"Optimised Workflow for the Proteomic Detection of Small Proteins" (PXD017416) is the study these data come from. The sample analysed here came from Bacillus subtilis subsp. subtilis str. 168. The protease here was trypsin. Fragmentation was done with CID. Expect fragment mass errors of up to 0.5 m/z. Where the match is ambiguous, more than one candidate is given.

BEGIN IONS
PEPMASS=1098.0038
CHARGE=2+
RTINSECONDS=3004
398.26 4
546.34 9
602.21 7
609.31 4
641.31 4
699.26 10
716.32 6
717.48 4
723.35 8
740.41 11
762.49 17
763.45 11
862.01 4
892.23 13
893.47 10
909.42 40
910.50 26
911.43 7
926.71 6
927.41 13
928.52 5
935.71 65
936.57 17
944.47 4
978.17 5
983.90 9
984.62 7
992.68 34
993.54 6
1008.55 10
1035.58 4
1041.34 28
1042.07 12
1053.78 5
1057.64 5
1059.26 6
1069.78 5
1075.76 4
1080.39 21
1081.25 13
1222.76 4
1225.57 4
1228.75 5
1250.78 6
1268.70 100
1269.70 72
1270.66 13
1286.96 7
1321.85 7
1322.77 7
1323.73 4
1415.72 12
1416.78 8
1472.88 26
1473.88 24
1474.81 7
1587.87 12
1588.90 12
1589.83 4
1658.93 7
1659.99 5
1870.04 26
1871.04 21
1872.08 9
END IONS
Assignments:
546.34,y4
723.35,b7
762.49,y6
909.42,y7
927.41,b9
928.52,b9 isotope
935.71,y16^2+
992.68,y17^2+
1008.55,y8
1041.34,y18^2+
1250.78,y10-H2O
1268.70,y10
1269.70,y10 isotope
1415.72,y11
1472.88,y12
1473.88,y12 isotope
1587.87,y13
1588.90,y13 isotope
1658.93,y14
1659.99,y14 isotope
1870.04,y16
1871.04,y16 isotope
Best match: NPNPNADGFPYVFTDEELR
Chance of being right: 99%
Other contenders: none close
Molecular formula: C98H139N25O33 | Intensity explained: 63% | Backbone bonds with an ion: 12 of 18 | Source protein: Uncharacterized carboxylesterase nap (nap, P96688) | Position in protein: 213-231 | Protein's organism: Bacillus subtilis